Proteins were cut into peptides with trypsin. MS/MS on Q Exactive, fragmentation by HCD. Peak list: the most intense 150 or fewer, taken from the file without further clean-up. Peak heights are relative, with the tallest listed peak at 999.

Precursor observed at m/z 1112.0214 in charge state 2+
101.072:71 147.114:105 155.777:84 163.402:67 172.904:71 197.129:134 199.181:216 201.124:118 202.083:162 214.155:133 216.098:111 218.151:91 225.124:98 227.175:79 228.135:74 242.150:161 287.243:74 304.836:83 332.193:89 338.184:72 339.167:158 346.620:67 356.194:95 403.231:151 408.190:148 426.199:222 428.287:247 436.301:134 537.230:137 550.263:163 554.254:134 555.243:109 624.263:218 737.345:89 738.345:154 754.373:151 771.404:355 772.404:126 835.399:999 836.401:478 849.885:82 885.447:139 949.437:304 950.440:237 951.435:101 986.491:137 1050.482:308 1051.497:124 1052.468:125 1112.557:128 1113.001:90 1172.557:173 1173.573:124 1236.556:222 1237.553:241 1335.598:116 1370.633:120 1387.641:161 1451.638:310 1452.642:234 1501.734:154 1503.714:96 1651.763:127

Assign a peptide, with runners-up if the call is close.
QLNSESLSQWTNPSTM[+15.9949]ANAK
Estimated probability: 99%

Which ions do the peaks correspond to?
147.11: y1, 218.15: y2, 332.19: y3, 403.23: y4, 550.26: y5, 738.35: y7, 835.40: y8, 949.44: y9, 1050.48: y10, 1236.56: y11, 1451.64: y13, 1651.76: y15, 242.15: b2, 356.19: b3, 201.12: y2-NH3, 771.40: y8-CH4SO, 885.45: y9-CH4SO, 986.49: y10-CH4SO, 225.12: b2-NH3, 338.18: b3-H2O, 339.17: b3-NH3, 426.20: b4-NH3, 554.25: b5-H2O, 555.24: b5-NH3, 754.37: b7-H2O, 1370.63: b12-H2O, 101.07: a1, 214.16: a2, 202.08: NS internal, 216.10: SQ internal, 228.14: LN internal, 772.40: y8-CH4SO isotope, 836.40: y8 isotope, 950.44: y9 isotope, 1237.55: y11 isotope, 1452.64: y13 isotope

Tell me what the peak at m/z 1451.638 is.
The ion at m/z 1451.638 is y13, corresponding to the last 13 residues (SQWTNPSTMANAK), charge 1+.

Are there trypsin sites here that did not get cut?
Zero.